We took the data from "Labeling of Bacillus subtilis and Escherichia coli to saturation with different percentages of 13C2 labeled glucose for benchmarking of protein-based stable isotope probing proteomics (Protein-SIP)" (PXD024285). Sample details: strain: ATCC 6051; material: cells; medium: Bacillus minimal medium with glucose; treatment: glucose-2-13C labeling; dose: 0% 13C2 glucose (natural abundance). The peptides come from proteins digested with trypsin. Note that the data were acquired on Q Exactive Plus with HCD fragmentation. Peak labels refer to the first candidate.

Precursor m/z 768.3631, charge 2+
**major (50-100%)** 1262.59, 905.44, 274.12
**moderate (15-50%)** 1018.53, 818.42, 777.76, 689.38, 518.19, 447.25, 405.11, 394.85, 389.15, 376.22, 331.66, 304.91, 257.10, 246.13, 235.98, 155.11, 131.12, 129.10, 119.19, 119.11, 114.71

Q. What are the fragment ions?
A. y1-H2O (129.10); a2 (246.13); b2 (274.12); y3 (376.22); b3 (389.15); int(C[Carbamidomethyl]DE) (405.11); y4 (447.25); b4 (518.19); y6 (689.38); y7 (818.42); y8 (905.44); y9 (1018.53); y11 (1262.59)

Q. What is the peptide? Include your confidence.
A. IC[Carbamidomethyl]DELSEELATQK
Est. probability: 0.99

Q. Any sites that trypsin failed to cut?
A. No site was missed.

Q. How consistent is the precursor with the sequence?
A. The calculated value is m/z 768.3665, and the resulting error is -4.5 ppm.

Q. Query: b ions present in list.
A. b2, b3 and b4.

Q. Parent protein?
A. Uncharacterized protein YhaI (yhaI, O07517, Bacillus subtilis), residues 49 to 61.